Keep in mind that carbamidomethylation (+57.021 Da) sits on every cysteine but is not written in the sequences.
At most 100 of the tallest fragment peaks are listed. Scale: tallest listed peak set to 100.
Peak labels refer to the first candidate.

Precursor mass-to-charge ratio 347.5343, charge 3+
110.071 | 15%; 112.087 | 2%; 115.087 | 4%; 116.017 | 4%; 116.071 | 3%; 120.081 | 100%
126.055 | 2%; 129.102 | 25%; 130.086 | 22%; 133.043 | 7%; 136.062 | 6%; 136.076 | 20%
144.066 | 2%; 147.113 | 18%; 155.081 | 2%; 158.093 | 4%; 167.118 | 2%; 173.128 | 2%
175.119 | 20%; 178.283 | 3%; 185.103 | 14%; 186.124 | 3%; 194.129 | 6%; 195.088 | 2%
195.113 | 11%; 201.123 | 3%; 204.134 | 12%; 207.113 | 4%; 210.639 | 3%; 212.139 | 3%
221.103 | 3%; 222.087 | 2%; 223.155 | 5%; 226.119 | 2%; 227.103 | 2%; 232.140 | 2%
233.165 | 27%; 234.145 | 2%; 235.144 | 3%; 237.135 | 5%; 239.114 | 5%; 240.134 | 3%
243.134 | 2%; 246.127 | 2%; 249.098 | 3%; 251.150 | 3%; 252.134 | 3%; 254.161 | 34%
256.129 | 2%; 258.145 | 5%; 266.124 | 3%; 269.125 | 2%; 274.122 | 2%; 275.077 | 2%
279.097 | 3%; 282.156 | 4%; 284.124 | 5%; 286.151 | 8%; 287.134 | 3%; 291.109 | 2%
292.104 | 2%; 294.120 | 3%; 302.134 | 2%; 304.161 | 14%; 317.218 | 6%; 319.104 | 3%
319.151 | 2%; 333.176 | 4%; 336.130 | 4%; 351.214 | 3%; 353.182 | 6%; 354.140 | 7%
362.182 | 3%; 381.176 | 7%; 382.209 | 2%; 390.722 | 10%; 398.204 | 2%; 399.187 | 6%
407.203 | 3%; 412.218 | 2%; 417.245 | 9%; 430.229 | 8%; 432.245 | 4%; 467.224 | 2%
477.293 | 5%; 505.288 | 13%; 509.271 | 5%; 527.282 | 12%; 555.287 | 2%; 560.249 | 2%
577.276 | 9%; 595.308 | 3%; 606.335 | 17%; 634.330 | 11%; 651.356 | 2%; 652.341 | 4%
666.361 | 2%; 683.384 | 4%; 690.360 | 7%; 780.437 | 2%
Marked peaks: Imm-F 120.08 | a2 233.17 | y1-H2O 129.10 | y1-NH3 130.09 | y1 147.11 | int. PRPPG 505.29 | y5 527.28 | int. PRPPGE 634.33 | y7 2+ 390.72 | y4 430.23 | int. PPGE 381.18 | y2-H2O 258.15 | int. PGE 284.12 | y5-H2O 509.27 | y6 683.38 | y3 333.18 | int. PPG 252.13 | int. PRP 351.21 | y4-H2O 412.22 | y7-NH3 2+ 382.21 | y7 780.44 | Imm-R-NH3 112.09 | y6-NH3 666.36
Candidate: FLPRPPGEK (secure, 99%)
Modified residues: none; Molecular formula: C49H77N13O12; Calculated monoisotopic mass: 1039.5815 Da; Mass error: -0.4 ppm; Intensity explained: 43%; Backbone bonds with an ion: 6 of 8; Taxon: Mus musculus; Order not shown by the fragments: F1-L2, G7-E8
Looks chimeric with: DTHICLER (3+), giving y1 175.12 | y2 304.16 | b3 354.14 | y3 417.25 | b4 467.22 | y4 577.28 | y5 690.36

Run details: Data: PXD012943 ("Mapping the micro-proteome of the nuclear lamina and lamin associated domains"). In terms of species, the sample is from Mus musculus. Protein digestion was performed with trypsin. Mass spectrometer LTQ Orbitrap, fragmentation HCD.